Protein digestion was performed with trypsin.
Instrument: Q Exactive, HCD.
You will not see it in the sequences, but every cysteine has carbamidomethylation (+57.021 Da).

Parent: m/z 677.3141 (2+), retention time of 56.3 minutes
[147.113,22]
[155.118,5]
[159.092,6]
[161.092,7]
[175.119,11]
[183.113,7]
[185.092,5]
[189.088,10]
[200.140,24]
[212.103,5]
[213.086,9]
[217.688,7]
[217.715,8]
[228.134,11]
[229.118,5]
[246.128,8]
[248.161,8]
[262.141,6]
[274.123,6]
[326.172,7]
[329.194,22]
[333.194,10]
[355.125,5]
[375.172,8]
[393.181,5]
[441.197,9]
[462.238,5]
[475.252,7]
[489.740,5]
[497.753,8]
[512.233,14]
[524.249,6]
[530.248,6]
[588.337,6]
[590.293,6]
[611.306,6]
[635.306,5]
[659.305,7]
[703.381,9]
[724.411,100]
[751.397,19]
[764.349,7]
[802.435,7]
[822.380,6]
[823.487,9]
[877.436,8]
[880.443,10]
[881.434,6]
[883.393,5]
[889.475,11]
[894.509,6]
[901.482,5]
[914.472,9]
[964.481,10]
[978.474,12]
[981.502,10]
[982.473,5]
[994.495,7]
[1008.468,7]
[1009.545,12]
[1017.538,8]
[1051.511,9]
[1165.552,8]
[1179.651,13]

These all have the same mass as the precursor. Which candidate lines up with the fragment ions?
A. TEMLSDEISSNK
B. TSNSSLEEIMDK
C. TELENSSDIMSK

B, i.e. TSNSSLEEIMDK. Looking at matched b and y ions, we get 1 for A, 10 for B and 2 for C.

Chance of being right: 99%
Peak labels:
147.11	y1
964.48	y8
189.09	b2
1051.51	y9
375.17	y3-H2O
877.44	y7
1165.55	y10
161.09	a2
764.35	y6
262.14	y2
393.18	y3
635.31	y5
Probably mixed in: ETIDAVPNAIPGR (2+, m/z 676.86): y1 175.12, y3 329.19, b5 530.25, y7 724.41, y8 823.49, y10 1009.55